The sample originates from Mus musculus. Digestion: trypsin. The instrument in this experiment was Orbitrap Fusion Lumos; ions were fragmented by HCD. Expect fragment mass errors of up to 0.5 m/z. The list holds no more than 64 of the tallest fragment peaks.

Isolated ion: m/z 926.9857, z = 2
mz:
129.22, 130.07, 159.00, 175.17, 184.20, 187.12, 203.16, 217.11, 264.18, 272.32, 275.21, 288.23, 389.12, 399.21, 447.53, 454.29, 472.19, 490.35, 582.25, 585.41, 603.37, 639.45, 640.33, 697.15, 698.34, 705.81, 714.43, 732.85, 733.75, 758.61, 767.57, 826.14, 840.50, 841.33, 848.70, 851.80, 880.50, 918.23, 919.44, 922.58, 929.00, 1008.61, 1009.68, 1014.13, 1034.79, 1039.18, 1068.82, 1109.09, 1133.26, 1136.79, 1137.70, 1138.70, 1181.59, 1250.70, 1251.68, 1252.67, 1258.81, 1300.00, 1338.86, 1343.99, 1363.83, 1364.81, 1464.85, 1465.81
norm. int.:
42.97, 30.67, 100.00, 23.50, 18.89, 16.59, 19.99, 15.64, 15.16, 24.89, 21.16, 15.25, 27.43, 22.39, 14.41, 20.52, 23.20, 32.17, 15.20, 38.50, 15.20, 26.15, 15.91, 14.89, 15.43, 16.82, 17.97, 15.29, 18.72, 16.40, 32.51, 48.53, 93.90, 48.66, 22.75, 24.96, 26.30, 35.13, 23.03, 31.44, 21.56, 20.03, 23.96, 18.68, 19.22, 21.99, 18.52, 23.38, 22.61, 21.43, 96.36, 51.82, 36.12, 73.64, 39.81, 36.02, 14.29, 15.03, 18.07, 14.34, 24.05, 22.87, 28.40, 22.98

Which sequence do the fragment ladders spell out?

Precursor neutral mass is 1851.957 Da (m/z 926.9857, charge state 2+).

y series, read from the C-terminus, starting from water plus a proton (19.018):
y2 275.21: +256.19 = a mass that would fit K/Q + K/Q
y? 582.25: +307.04 = a gap, not read here
y? 639.45: +57.20 = G
y? 767.57: +128.12 = K/Q
y? 880.50: +112.93 = L/I
y? 1008.61: +128.11 = K/Q
y? 1137.70: +129.09 = E
y? 1250.70: +113.00 = L/I
y? 1363.83: +113.13 = L/I
y? 1464.85: +101.02 = T
From the final y ion to the whole peptide (MH+): 388.11 = a gap, not read here

Here is the b series, read from the N-terminus and starting from a proton (1.007):
b2 203.16: +202.15 = possibly A + M, or C + V, or D + S, or T + T (order not shown)
b3 389.12: +185.96 = W
b4 490.35: +101.23 = T
b5 603.37: +113.02 = L/I

So far the sequence reads [202.15 Da]WTLLE(K/Q)L(K/Q)G[307.04 Da][256.19 Da], with masses in place of the unread parts. Leu and Ile weigh the same, so both are written L.

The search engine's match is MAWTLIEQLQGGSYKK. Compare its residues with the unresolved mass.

202.15 Da is MA, whose residues add up to 202.078.
307.04 Da is GSY, whose residues add up to 307.117.
256.19 Da is KK, whose residues add up to 256.190.
The peptide's calculated mass is 1851.955 Da.

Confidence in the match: confident
Explained peaks: 129.22 (y1-H2O); 159.00 (imm. W); 175.17 (a2); 203.16 (b2); 275.21 (y2); 389.12 (b3); 472.19 (b4-H2O); 490.35 (b4); 582.25 (y5); 585.41 (b5-H2O); 603.37 (b5); 639.45 (y6); 698.34 (b6-H2O); 767.57 (y7); 826.14 (y14^2+); 880.50 (y8); 918.23 (precursor-H2O^2+); 1008.61 (y9); 1137.70 (y10); 1138.70 (y10 isotope); 1250.70 (y11); 1251.68 (y11 isotope); 1363.83 (y12); 1364.81 (y12 isotope); 1464.85 (y13); 1465.81 (y13 isotope)